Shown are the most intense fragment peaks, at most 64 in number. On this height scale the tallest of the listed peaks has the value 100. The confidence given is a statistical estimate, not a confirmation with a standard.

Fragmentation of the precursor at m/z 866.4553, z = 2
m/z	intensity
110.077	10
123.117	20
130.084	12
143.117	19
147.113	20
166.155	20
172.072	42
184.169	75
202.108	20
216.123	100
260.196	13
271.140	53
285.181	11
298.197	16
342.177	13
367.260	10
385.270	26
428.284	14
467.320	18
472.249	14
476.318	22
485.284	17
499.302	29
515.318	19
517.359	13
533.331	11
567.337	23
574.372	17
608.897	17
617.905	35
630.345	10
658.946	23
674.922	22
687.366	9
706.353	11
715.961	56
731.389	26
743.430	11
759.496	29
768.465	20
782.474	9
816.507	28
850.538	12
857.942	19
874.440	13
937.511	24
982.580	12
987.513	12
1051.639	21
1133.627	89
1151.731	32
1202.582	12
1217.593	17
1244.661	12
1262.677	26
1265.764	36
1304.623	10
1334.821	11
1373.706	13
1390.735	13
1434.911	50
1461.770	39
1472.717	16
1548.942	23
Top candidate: NGVAQEPVH[+57.0215]LDSPAIK
Confidence: fairly high
Mods: carbamidomethylation on H9
Formula: C75H122N22O25
Calculated mass: 1730.8951 Da
Mass error: +0.5 ppm
Intensity explained: 35%
Bonds covered: 12 of 15
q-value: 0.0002
Organism: Homo sapiens
Precursor neutral mass: 1730.896 Da
Order taken from the database: N1-G2, P7-V8, P13-A14
Identified fragments: y1 +K (147.113); y2 +I (260.196); y4 +PA (428.284); y5 +S (515.318); y6 +D (630.345); y7 +L (743.430); y8 +H[+57.0215] (937.511); y10 +PV (1133.627); y11 +E (1262.677); y12 +Q (1390.735); y13 +A (1461.770); y13++ (731.389); b2 +NG (172.072); b3 +V (271.140); b4 +A (342.177); b11 (1217.593); b12 +S (1304.623); b14 +PA (1472.717); y1-NH3 (130.084); y11-H2O (1244.661); y12-NH3 (1373.706); p-NH3++ (857.942); internal PVH[+57.0215]LDS (706.353)

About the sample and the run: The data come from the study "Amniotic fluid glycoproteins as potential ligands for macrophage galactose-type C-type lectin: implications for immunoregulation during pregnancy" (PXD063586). Sample: Homo sapiens. Conditions of this sample: material: amniotic fluid. Protease for the digest: trypsin. Measured on Orbitrap Exploris 480.